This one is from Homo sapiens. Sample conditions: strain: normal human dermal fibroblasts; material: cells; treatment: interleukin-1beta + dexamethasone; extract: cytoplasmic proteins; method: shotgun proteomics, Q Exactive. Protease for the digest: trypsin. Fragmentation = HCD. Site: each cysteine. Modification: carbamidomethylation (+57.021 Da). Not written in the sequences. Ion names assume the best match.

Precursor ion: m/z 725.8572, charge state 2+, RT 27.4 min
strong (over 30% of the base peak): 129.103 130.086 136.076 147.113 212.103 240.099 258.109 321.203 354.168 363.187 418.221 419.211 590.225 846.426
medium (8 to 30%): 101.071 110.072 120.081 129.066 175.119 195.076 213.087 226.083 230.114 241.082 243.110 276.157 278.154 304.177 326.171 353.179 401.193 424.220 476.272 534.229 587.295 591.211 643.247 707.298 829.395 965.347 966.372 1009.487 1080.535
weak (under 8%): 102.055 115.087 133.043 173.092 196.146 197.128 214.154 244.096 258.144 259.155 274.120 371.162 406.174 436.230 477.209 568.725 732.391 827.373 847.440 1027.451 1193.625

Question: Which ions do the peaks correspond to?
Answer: y1 147.11; y2 276.16; y3 363.19; y4 476.27; y6 732.39; y7 846.43; y8 1009.49; y9 1080.54; y10 1193.63; b2 258.11; y1-18 129.10; y1-17 130.09; y2-18 258.14; b2-18 240.10; b2-17 241.08; b3-18 353.18; b3-17 354.17; b4-18 424.22; b7-18 829.40; a1 101.07; a2 230.11; NQ internal 243.11; YNQ internal 406.17; AYNQ internal 477.21; YNQQ internal 534.23; imm(E) 102.06; imm(Y) 136.08

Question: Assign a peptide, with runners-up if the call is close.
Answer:
1. QELAYNQQLSEK	strong

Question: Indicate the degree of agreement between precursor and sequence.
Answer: The calculated value is m/z 725.8623, and the resulting error is -7.0 ppm.

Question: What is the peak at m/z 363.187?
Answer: At m/z 363.187 the ion is y3, which denotes the last 3 residues (SEK), charge 1+.

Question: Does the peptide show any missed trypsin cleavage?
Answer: No missed cleavages.